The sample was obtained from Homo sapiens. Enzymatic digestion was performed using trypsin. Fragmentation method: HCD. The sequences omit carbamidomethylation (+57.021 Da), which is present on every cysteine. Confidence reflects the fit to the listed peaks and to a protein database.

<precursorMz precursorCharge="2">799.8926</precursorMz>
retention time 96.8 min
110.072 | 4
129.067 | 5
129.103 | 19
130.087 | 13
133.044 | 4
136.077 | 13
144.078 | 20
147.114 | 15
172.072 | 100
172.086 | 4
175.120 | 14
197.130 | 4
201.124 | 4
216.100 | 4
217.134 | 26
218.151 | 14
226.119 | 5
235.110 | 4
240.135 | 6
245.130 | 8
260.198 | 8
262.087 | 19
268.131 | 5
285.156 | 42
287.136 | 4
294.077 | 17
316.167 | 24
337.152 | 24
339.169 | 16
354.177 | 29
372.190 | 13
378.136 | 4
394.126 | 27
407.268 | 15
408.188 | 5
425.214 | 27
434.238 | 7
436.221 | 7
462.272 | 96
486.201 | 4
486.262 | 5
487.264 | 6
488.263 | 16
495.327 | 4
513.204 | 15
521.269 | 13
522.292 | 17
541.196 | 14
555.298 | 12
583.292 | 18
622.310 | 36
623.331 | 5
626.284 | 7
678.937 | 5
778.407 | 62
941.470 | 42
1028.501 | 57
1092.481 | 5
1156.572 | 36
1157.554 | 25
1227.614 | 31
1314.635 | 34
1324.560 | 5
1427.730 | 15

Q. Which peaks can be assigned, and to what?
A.
- 136.077: imm Y
- 144.078: a1
- 172.072: b1
- 175.120: y1
- 201.124: int(LS)
- 216.100: int(QS)
- 268.131: b2-NH3
- 285.156: b2
- 287.136: int(SAQ)
- 354.177: b3-H2O
- 372.190: b3
- 425.214: b4-H2O
- 434.238: y4
- 521.269: y5
- 622.310: y6
- 778.407: y8
- 941.470: y9
- 1028.501: y10
- 1156.572: y11
- 1227.614: y12
- 1314.635: y13
- 1427.730: y14

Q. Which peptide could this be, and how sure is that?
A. [Carbamyl]-QLSAQSYGVTSSTAR (confidence 0.99)